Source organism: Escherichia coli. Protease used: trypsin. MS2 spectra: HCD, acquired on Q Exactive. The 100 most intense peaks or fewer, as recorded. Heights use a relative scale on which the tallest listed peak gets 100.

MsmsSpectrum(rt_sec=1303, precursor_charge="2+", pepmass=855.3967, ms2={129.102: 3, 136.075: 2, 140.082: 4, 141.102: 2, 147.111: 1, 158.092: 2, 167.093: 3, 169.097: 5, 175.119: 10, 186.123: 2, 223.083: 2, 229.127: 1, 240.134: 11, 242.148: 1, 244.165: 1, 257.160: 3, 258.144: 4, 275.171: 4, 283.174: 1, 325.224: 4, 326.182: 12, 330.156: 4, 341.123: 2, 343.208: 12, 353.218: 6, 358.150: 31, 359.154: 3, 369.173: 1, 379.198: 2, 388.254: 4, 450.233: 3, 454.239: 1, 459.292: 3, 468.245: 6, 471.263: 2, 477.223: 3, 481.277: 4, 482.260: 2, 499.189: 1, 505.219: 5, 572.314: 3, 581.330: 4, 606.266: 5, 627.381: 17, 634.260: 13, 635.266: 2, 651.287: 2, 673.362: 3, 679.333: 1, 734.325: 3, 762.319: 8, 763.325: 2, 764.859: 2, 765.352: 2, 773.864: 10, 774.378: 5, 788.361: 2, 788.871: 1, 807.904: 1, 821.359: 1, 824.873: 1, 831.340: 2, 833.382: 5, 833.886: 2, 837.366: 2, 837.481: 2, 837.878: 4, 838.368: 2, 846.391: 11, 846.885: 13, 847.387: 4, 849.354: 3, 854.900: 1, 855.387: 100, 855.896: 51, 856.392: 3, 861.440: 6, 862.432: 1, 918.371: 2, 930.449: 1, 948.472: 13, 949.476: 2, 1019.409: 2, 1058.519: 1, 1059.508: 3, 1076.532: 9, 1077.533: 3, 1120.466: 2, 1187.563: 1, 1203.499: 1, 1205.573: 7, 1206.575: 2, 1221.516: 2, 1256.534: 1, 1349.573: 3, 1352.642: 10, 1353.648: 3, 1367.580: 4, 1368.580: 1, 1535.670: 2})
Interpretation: YH(+57.02)FEQSSTTTQPAR
Reliability: 0.70
Next best: none in contention
Precursor neutral mass: 1708.779 Da
Fragment matches: 136.075: immonium Y, 141.102: internal PA-CO, 158.092: y1-NH3, 169.097: internal PA, 175.119: y1, 229.127: y2-NH3, 326.182: y3-NH3, 330.156: a2, 343.208: y3, 358.150: b2, 359.154: b2 isotope, 379.198: y7-NH3++, 454.239: y4-NH3, 471.263: y4, 477.223: a3, 505.219: b3, 572.314: y5, 606.266: a4, 634.260: b4, 635.266: b4 isotope, 673.362: y6, 734.325: a5, 762.319: b5, 763.325: b5 isotope, 764.859: y13-H2O++, 765.352: y13-NH3++, 773.864: y13++, 821.359: a6, 831.340: b6-H2O, 846.391: precursor-H2O++, 846.885: precursor-NH3++, 847.387: precursor-NH3++ isotope, 849.354: b6, 861.440: y8, 918.371: b7-H2O, 948.472: y9, 949.476: y9 isotope, 1058.519: y10-H2O, 1059.508: y10-NH3, 1076.532: y10, 1077.533: y10 isotope, 1120.466: b9-H2O, 1187.563: y11-H2O, 1205.573: y11, 1206.575: y11 isotope, 1221.516: b10-H2O, 1349.573: b11-H2O, 1352.642: y12, 1353.648: y12 isotope, 1367.580: b11, 1368.580: b11 isotope, 1535.670: b13